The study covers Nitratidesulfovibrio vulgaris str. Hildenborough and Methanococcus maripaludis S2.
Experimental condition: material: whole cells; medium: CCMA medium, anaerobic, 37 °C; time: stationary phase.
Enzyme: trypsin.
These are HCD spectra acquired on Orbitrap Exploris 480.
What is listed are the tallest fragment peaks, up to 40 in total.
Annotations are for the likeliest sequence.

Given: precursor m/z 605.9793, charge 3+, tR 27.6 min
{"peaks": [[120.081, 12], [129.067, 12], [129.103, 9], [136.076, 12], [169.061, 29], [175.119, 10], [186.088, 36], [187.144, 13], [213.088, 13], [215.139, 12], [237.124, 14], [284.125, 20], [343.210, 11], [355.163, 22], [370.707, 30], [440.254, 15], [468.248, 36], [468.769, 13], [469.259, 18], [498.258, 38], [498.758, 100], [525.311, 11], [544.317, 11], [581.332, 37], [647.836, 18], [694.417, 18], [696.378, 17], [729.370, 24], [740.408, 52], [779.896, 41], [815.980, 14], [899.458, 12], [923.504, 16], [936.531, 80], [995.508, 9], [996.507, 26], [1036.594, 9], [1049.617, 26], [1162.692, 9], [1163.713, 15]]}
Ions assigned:
120.08 F immonium
136.08 Y immonium
175.12 y1
647.84 y10^2
729.37 y11^2
779.90 y12^2
923.50 y7
1036.59 y8
Candidate peptides:
#1 SGITYEELSEEFKKR 0.90
Chemical formula: C80H126N20O28 | Calculated mass: 1814.9050 Da | Precursor error: +6.1 ppm | Intensity explained: 15% | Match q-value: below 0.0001 | Organism: Methanococcus maripaludis | Neutral mass: 1814.916 Da
Probably mixed in: GQPDAALILPVPGKDAPR [z=3] - b2 186.09, y3 343.21, y7 740.41, y9 936.53, y10 1049.62